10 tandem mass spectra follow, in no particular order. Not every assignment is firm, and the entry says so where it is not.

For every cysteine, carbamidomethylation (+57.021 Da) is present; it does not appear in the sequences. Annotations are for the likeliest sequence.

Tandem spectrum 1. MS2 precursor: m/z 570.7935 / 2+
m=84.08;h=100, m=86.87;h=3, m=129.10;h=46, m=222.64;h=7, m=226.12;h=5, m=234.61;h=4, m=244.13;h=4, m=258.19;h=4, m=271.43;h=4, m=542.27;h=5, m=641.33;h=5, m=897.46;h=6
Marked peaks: imm. K-NH3 = 84.08; b2-H2O = 226.12; b2 = 244.13; y4 = 542.27; y5 = 641.33; y8 = 897.46
Candidates:
  KDANAVFYGR, probability 90%
Matched intensity: 65%
Protein: Ysc84 actin-binding domain-containing protein (SMACR_08560, A0A8S9A4L9)
Stretches of unproven order: K1-D2, A3-A5, F7-R10

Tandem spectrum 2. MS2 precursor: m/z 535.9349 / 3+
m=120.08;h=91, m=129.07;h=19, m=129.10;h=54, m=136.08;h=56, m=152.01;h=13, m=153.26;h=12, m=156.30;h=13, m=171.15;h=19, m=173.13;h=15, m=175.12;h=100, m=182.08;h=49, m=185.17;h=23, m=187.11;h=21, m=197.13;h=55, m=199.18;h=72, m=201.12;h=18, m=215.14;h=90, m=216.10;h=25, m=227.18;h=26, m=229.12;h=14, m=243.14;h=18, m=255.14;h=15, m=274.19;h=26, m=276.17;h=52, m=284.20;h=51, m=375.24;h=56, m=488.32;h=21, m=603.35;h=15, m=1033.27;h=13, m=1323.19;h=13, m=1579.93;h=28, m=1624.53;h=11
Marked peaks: y1 = 175.12; a2 = 215.14; b2 = 243.14; y2 = 276.17; y3 = 375.24; y4 = 488.32; y5 = 603.35
Candidates:
  EIVTNMSNNDLVTR, probability 90%
Matched intensity: 32%
Protein: Pyrroloquinoline quinone-dependent pyranose dehydrogenase beta-propeller domain-containing protein (SMACR_09305, A0A8S8ZWW0)
Stretches of unproven order: E1-I2, V3-N9

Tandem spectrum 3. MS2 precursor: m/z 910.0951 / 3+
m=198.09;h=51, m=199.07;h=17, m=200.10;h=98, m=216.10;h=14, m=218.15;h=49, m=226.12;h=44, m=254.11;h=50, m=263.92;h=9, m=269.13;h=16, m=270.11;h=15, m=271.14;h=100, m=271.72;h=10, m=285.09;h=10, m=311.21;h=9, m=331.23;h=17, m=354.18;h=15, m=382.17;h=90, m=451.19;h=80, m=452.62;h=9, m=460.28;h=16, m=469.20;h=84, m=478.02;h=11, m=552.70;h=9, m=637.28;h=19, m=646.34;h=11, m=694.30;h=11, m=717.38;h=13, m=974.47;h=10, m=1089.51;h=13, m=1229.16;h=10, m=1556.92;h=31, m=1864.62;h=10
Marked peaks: int QS-H2O = 198.09; int AQ = 200.10; int QS = 216.10; y2 = 218.15; a3 = 226.12; b3 = 254.11; int AAQ = 271.14; y3 = 331.23; a4 = 354.18; b4 = 382.17; b5-H2O = 451.19; y4 = 460.28; b5 = 469.20; b6-H2O = 637.28; y6 = 646.34; b7-H2O = 694.30; y7 = 717.38; y9 = 974.47; y10 = 1089.51
Candidates:
  [-17.0265]-QAAQSWGATEGQAELKDEQAGEEIAK, probability 90%
Matched intensity: 83%
Protein: Hyaluronan/mRNA-binding protein domain-containing protein (SMACR_05296, A0A8S8ZNC7)
Stretches of unproven order: Q1-A3, W6-K16, E18-Q19, G21-E22, A25-K26

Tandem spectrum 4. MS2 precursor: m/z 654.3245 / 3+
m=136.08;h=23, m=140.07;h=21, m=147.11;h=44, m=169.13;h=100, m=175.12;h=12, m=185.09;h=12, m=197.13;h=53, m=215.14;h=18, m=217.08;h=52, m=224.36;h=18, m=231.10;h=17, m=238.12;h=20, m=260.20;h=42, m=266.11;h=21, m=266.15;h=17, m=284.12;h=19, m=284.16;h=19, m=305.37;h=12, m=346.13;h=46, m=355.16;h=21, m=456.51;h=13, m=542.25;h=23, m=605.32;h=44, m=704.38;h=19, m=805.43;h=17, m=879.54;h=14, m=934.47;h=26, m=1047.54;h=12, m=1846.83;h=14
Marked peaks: y1 = 147.11; b2 = 231.10; y2 = 260.20; int PVS-H2O = 266.15; b3-H2O = 284.12; int PVS = 284.16; int SEE = 346.13; b4-H2O = 355.16; y5 = 605.32; y6 = 704.38; y7 = 805.43; y8 = 934.47; y9 = 1047.54
Candidates:
  ETAAPVSEEIETVSEEIK, probability 90%
Matched intensity: 45%
Protein: Uncharacterized protein (SMACR_03978, A0A8S9A0S3)
Stretches of unproven order: E1-T2, A3-E9, S14-E16

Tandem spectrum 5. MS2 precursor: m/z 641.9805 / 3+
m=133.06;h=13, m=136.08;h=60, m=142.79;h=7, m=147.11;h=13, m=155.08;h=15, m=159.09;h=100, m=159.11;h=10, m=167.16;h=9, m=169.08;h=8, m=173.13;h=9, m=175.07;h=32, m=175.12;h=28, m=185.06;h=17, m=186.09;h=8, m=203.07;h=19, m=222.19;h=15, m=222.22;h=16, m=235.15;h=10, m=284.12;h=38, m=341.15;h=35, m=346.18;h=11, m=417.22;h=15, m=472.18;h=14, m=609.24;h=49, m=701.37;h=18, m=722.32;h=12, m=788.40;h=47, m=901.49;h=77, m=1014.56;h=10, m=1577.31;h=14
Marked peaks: int PG = 155.08; a2 = 175.07; y1 = 175.12; b2-H2O = 185.06; b2 = 203.07; b3-H2O = 284.12; int PGAD = 341.15; y3 = 346.18; y4 = 417.22; int PGADM = 472.18; int PGADMH = 609.24; y7 = 701.37; y8 = 788.40; y9 = 901.49; y10 = 1014.56
Candidates:
  DSVPGADMHILSGNLAGNR, probability 90%
Matched intensity: 58%
Protein: Leukotriene A-4 hydrolase homolog (SMACR_09169, A0A8S9A0X3)
Stretches of unproven order: D1-S2, V3-H9, G13-L15, G17-N18

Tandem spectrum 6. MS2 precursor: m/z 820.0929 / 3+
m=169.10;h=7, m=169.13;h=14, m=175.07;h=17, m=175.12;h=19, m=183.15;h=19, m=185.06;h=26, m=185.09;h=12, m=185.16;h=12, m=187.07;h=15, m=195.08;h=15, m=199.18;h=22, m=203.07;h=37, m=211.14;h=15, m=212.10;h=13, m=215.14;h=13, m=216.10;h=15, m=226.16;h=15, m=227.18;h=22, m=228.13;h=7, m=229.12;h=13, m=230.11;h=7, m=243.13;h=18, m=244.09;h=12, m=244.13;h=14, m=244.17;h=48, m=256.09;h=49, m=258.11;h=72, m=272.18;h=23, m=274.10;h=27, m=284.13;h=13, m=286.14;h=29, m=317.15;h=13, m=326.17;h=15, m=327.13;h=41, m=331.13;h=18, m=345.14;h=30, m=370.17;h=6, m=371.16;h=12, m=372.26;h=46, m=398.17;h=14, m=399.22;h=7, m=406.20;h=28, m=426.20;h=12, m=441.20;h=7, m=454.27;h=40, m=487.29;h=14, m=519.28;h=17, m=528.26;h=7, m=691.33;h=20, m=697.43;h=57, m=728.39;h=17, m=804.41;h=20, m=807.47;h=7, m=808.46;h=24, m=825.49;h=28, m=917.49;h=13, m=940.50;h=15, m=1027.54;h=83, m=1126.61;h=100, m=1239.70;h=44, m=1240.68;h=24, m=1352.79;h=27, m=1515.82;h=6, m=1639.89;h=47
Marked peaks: int DS-CO = 175.07; int PI-CO = 183.15; int DS-H2O = 185.06; int AD = 187.07; int LL-CO = 199.18; int DS = 203.07; int PI = 211.14; int LE-CO = 215.14; int SAG = 216.10; y2-H2O = 226.16; int LL = 227.18; int DL = 229.12; a3 = 230.11; int LE = 243.13; int DQ = 244.09; int DK = 244.13; y2 = 244.17; int ADS-H2O = 256.09; b3 = 258.11; int ADS = 274.10; int GDL = 286.14; a4 = 317.15; int PID = 326.17; b4-H2O = 327.13; int SDQ = 331.13; b4 = 345.14; y3 = 372.26; b5-H2O = 398.17; int GDLL = 399.22; int LEY = 406.20; int PIDK = 454.27; y4 = 487.29; int LLEY = 519.28; y6 = 697.43; y7-H2O = 807.47; y7-NH3 = 808.46; y7 = 825.49; y9 = 1027.54; y10 = 1126.61; y11 = 1239.70; y12 = 1352.79
Candidates:
  AADSAGDLLEYLIVSDQPIDKPK, probability 99%
Matched intensity: 77%
Protein: Uncharacterized protein (SMACR_05372, A0A8S8ZPP8)
Stretches of unproven order: A1-D3, A5-Y11, S15-D16, P18-I19, P22-K23

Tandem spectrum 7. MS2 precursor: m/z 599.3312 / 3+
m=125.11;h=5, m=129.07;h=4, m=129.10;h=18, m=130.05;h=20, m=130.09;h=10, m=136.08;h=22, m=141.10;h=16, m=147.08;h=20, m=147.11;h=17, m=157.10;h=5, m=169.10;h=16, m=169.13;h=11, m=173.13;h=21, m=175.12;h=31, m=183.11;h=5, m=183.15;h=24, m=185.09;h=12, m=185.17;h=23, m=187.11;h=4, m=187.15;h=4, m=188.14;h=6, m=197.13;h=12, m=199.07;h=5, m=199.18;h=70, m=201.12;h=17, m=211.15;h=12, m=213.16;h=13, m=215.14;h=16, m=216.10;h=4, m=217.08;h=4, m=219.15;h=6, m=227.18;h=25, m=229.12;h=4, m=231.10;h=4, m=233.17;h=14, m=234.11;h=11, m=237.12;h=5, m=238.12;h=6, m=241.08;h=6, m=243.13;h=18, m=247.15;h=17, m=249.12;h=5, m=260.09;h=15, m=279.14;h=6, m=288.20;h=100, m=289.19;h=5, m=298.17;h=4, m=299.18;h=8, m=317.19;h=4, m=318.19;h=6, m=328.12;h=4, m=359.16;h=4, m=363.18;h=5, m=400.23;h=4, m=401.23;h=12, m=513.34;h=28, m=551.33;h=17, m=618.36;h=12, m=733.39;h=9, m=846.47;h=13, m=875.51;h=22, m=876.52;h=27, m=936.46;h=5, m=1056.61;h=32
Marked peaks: y1-H2O = 129.10; y1-NH3 = 130.09; y1 = 147.11; a2 = 199.18; b2 = 227.18; y5 = 618.36; y6 = 733.39; y7 = 846.47; y9 = 1056.61
Candidates:
  ILEESPAPLLDDVTRK, probability 90%
Matched intensity: 23%
Protein: Uncharacterized protein (SMACR_01282, A0A8S8ZXI4)
Stretches of unproven order: E3-A7, P8-L9, D12-R15

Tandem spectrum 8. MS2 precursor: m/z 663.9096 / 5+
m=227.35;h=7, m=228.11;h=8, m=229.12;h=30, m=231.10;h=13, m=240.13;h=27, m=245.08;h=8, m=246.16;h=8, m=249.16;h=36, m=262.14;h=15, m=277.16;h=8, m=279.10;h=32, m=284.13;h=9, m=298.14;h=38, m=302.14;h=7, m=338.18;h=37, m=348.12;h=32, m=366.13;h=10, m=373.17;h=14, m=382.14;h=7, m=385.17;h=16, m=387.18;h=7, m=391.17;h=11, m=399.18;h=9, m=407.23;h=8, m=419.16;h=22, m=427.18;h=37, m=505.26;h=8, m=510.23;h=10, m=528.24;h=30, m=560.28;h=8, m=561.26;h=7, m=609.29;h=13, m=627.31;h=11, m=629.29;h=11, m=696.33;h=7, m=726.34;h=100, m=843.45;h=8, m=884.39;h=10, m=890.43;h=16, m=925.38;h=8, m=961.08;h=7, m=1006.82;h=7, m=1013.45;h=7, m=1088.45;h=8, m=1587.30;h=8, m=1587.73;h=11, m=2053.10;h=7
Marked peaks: b2 = 229.12; y2 = 262.14; int AET-H2O = 284.13; int PEA = 298.14; int AET = 302.14; y3-H2O = 373.17; int HED = 382.14; int ESAP = 385.17; int PEAE = 427.18; y4-H2O = 510.23; y4 = 528.24; y5 = 629.29; y6 = 726.34; y9 = 1013.45
Candidates:
  DLPEAETVSKDETSLAETEKEESAPTHEDK, probability 60%

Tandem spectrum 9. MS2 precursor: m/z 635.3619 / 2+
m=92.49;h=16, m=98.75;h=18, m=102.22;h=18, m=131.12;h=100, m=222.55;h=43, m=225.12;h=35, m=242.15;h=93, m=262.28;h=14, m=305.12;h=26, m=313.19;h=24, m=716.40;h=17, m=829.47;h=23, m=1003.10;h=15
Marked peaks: b2-NH3 = 225.12; b2 = 242.15; b3 = 313.19; y6 = 716.40; y7 = 829.47
Candidates:
  LQAQLQAQLEK, probability 90%
Matched intensity: 43%
Protein: Uncharacterized protein (SMACR_06411, A0A8S8ZEP7)
Stretches of unproven order: L1-Q2, Q6-K11

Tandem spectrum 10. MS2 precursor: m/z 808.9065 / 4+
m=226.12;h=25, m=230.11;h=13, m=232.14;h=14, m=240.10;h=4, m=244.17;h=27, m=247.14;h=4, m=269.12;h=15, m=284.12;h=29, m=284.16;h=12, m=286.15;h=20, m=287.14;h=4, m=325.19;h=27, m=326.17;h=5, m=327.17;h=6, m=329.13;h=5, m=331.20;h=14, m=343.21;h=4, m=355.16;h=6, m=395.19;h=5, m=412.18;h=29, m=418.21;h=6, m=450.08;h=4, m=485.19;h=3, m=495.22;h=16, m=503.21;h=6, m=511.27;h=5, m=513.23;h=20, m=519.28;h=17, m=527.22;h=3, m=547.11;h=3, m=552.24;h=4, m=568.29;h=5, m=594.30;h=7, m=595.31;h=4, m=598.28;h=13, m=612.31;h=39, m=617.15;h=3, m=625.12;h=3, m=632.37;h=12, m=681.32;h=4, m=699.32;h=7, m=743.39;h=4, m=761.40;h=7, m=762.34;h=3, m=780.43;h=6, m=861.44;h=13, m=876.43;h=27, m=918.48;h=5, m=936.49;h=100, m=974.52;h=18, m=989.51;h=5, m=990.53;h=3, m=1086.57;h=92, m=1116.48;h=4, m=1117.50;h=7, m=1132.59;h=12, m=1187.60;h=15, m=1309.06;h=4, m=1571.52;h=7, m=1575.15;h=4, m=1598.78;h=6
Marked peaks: int PQ = 226.12; int QT = 230.11; y2 = 244.17; b2-NH3 = 269.12; int PGE = 284.12; int PVS = 284.16; b2 = 286.15; int GQT = 287.14; int PVQ = 325.19; int PID = 326.17; int PQT = 327.17; y3 = 331.20; int PGEQ = 412.18; b4 = 511.27; int PGEQT = 513.23; y5 = 519.28; b5-H2O = 594.30; int PVSEGQ = 598.28; b5 = 612.31; y6 = 632.37; y7-H2O = 743.39; y7 = 761.40; y8 = 876.43; b8-H2O = 918.48; b8 = 936.49; y9 = 989.51; y10 = 1086.57; b10 = 1132.59; y11 = 1187.60; y15 = 1598.78
Candidates:
  ERPQTPVQPVSEGQTPGEQTPIDELTSSPK, probability 99%
Matched intensity: 77%
Protein: BTB domain-containing protein (SMACR_07310, A0A8S8ZHR1)
Stretches of unproven order: E1-R2, P3-Q4, P6-Q8, P9-V10, S11-T15, P16-Q19, T26-S27, P29-K30

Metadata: Organism: Sordaria macrospora. Proteolysis was carried out with trypsin. Run on Q Exactive HF. Fragment peaks have been charge-reduced to 1+ wherever their charge could be determined.